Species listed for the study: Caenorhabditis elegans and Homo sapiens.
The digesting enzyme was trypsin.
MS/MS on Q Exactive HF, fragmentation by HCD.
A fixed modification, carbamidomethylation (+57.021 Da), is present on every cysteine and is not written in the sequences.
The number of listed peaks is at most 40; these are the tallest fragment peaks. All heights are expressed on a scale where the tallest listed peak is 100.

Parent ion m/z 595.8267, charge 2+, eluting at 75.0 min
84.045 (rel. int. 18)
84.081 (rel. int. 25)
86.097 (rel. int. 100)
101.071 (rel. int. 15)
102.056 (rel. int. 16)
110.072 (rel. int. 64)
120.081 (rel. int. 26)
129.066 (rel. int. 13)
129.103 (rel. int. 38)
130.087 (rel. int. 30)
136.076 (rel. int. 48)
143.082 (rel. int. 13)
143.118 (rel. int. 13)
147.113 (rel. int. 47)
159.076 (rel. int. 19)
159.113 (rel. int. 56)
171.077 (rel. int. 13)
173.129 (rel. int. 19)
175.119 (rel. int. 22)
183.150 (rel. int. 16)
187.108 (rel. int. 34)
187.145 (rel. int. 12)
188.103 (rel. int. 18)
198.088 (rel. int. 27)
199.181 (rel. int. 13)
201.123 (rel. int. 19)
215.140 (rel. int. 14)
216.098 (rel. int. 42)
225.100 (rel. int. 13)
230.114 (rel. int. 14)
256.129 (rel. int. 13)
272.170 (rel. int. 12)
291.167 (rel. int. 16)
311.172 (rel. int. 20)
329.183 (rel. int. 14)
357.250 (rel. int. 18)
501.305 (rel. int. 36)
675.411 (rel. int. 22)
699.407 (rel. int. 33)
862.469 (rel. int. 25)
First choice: NTIYPTPISGK
How sure: very high, 99%
Explained intensity: 60%
Backbone bonds with an ion: 6 of 10
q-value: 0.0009
Protein: VWFA domain-containing protein (CELE_R193.2, Q9N5F6)
Residues: 1685-1695
Precursor neutral mass: 1189.639 Da
Fragment ions: y1 at 147.113, y3 at 291.167, y5 at 501.305, y7 at 699.407, y8 at 862.469, b2 at 216.098, b3 at 329.183, y1-H2O at 129.103, y1-NH3 at 130.087, y2-NH3 at 187.108, b2-H2O at 198.088, b3-H2O at 311.172, a2 at 188.103, int(IS-CO) at 173.129, int(TI-CO) at 187.145, int(IS) at 201.123, int(TI) at 215.140, imm K-NH3 at 84.081, imm L/I at 86.097, imm Y at 136.076